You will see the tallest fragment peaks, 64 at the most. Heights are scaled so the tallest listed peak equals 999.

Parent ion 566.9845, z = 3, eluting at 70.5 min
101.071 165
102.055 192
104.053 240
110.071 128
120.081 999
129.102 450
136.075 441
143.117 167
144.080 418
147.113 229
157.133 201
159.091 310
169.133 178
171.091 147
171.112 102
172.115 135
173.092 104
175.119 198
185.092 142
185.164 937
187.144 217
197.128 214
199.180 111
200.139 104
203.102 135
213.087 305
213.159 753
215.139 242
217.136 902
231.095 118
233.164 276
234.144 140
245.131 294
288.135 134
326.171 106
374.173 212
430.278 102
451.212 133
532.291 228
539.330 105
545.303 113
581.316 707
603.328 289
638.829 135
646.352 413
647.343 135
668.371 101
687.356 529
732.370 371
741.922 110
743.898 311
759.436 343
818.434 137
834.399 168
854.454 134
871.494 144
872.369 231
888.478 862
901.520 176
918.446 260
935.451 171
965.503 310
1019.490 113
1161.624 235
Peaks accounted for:
imm. Q: 101.071
imm. F: 120.081
y1-18: 129.102
y1: 147.113
a2: 185.164
b2: 213.159
y2: 234.144
int(LPD): 326.171
y10(2+): 581.316
y11(2+): 638.829
y12(2+): 687.356
y13(2+): 743.898
y7: 818.434
y8: 965.503
y10: 1161.624
Assignment: VILPDPVFNDQKVSK
Match probability: 0.99
Mods: none
Molecular formula: C78H127N19O23
Calculated mass: 1697.9352 Da
Bond coverage: 8 of 14
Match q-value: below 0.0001
Neutral mass: 1697.932 Da

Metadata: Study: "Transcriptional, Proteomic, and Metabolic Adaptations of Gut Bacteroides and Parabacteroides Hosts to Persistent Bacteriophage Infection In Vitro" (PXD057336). Digestion: trypsin. The peptide ions were fragmented by HCD; the mass spectrometer was Orbitrap Exploris 480.